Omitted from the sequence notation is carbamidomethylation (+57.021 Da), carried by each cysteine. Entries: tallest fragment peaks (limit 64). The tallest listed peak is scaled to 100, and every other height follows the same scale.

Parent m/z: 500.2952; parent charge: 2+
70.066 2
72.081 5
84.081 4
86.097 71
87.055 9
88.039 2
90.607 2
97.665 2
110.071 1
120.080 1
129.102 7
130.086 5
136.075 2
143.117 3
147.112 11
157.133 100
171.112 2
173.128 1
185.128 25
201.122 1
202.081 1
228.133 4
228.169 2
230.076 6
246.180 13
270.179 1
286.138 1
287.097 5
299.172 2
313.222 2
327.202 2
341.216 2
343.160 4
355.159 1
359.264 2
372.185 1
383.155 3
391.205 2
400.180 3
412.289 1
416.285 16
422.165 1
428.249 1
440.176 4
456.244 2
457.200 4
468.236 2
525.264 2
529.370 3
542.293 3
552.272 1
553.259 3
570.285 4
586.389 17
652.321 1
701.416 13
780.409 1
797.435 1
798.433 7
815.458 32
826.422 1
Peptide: ALNDGLGIVK (tentative, 50%) / ALNDGIGIVK (tentative, 50%)
Assigned peaks (top candidate): 72.081: V immonium, 84.081: K-NH3 immonium, 86.097: L/I immonium, 87.055: N immonium, 88.039: D immonium, 129.102: y1-H2O, 130.086: y1-NH3, 143.117: internal-GL-CO, 147.112: y1, 157.133: a2, 171.112: internal-GL, 185.128: b2, 202.081: internal-ND-CO, 228.133: internal-LN, 228.169: y2-H2O, 230.076: internal-ND, 246.180: y2, 270.179: internal-GIV, 286.138: internal-DGL, 287.097: internal-NDG, 299.172: b3, 341.216: internal-GLGI, 343.160: internal-LND, 359.264: y3, 400.180: internal-LNDG, 416.285: y4, 529.370: y5, 586.389: y6, 701.416: y7, 798.433: y8-NH3, 815.458: y8

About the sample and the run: Sample details: organism: Homo sapiens; material: dental calculus (archaeological). Digestion enzyme: trypsin. The instrument in this experiment was Q Exactive Plus; ions were fragmented by HCD.